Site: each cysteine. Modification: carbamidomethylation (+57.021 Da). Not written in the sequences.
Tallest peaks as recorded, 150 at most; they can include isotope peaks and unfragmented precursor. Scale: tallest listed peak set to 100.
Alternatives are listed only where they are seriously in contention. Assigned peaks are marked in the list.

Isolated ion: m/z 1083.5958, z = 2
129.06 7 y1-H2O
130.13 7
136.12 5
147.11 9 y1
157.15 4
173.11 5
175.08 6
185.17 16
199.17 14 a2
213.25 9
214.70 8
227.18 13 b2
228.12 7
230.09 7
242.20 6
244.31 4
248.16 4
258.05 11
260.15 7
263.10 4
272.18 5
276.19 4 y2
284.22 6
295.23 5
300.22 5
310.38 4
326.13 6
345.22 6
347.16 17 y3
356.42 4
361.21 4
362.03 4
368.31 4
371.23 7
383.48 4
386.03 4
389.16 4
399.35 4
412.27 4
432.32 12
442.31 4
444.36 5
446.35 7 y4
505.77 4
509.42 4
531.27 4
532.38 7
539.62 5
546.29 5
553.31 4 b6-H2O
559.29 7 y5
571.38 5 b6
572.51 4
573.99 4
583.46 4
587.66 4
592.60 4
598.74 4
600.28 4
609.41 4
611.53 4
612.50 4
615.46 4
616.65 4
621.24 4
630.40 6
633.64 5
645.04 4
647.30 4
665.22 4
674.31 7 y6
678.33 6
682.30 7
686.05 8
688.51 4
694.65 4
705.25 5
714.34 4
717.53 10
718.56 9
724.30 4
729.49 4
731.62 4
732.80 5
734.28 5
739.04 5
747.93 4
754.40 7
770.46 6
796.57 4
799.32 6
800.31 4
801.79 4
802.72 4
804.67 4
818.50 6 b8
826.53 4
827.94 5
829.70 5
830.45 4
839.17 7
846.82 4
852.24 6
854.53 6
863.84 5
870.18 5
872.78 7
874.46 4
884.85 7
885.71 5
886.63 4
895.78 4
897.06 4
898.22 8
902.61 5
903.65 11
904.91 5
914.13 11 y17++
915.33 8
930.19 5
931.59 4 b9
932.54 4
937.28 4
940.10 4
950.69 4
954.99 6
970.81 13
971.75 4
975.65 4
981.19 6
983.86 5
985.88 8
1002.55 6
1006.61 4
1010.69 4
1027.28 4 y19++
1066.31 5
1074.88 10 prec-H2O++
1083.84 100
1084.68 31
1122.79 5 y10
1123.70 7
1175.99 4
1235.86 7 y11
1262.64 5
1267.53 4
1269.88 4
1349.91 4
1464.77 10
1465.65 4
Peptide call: ILIGSSCSLLHTPIDLVAEK (99%)
Chemical formula: C96H164N24O30S; Intensity explained: 15%; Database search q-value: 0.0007; Residues whose order the peaks leave open: G4-S6, C7-S8, H11-I14

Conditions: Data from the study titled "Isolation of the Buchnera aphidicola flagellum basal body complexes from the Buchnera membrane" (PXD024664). Origin (species): Buchnera aphidicola str. APS (Acyrthosiphon pisum). Recorded for this sample: strain: APS (symbiont of Acyrthosiphon pisum); material: Buchnera cells isolated from pea aphids; host: Acyrthosiphon pisum line LSR1, 4th instar. The protease used was trypsin. Analysis was carried out on Orbitrap Fusion. Fragment m/z values are accurate only to about 0.5.